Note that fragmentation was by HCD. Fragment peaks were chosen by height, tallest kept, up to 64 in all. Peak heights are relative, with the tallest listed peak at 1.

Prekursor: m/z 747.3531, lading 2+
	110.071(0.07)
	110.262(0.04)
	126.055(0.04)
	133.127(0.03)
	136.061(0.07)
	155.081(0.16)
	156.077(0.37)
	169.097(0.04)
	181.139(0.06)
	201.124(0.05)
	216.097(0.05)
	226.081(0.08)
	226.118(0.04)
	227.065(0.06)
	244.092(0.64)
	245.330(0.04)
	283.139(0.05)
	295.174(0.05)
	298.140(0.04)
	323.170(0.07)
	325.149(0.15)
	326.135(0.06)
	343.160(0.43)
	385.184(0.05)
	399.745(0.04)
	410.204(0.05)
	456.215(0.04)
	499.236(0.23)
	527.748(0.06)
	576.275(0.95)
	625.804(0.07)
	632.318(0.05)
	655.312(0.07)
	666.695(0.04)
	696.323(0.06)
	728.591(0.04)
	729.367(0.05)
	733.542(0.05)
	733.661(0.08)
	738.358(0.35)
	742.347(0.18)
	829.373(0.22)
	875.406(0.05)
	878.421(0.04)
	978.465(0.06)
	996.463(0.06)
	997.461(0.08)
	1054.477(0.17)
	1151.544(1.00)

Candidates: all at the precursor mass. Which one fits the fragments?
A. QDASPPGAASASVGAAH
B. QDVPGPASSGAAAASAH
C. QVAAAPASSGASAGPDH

Choose B, QDVPGPASSGAAAASAH. The counts of b and y ions that match are 3 for A, 15 for B and 1 for C.

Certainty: very high, 99%
Peak labels: y(14) at 1151.54, y(14) 2+ at 576.28, b(2) at 244.09, b(3) at 343.16, y(1) at 156.08, precursor-H2O 2+ at 738.36, y(12) 2+ at 499.24, y(10) at 829.37, y(9) at 742.35, y(13) at 1054.48, internal-PG at 155.08, b(3)-H2O at 325.15, b(2)-H2O at 226.08, y(12) at 997.46, immonium H at 110.07, internal-PGPA at 323.17, y(15) 2+ at 625.80, y(8) at 655.31, b(2)-NH3 at 227.07, b(3)-NH3 at 326.14, y(13) 2+ at 527.75, a(2) at 216.10, internal-PGPAS at 410.20, y(4) at 385.18, y(5) at 456.22, internal-GPA at 226.12, internal-PA at 169.10